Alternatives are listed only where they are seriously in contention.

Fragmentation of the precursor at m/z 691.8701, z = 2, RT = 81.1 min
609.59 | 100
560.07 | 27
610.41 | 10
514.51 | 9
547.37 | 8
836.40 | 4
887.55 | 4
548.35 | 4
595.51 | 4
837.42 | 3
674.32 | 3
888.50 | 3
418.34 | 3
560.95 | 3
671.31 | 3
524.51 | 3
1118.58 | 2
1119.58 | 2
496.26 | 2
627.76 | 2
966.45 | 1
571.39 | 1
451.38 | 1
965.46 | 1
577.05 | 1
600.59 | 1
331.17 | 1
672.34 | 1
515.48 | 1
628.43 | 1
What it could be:
1. (tmtpro)-LEPGSVC(cam)AVF (0.90)
PTMs: a TMTpro tag on the N-terminus and carbamidomethylation on C7 | Formula: C56[13C]7H100N12[15N]2O18S | Theoretical neutral mass: 1381.7236 Da | Mass error: +1.5 ppm | Intensity explained: 15% | Bonds covered: 4 of 9 | Source protein: Alcohol dehydrogenase class-3 (ADH5, P11766) | Organism: Homo sapiens | Precursor neutral mass: 1381.726 Da | Specificity: one end was not made by the enzyme
Interpreted peaks: y4 at 496.26, y8 at 836.40, b1 at 418.34, b2 at 547.37, b6 at 887.55, b8 at 1118.58, b2 iso1 at 548.35, b6 iso1 at 888.50

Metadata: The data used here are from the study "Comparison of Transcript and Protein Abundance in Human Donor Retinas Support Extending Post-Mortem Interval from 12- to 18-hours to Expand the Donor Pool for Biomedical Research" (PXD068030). Species of origin: Homo sapiens. The sample: material: retina (macular punch inferior to fovea); mixed in multiplex: post-mortem interval 12 h and 18 h, 7 donors; fraction: high pH fraction 23% acetonitrile. The proteins had been digested by trypsin. These are CID spectra acquired on Orbitrap Eclipse. Fragment masses are of low resolution, good to about 0.5 m/z.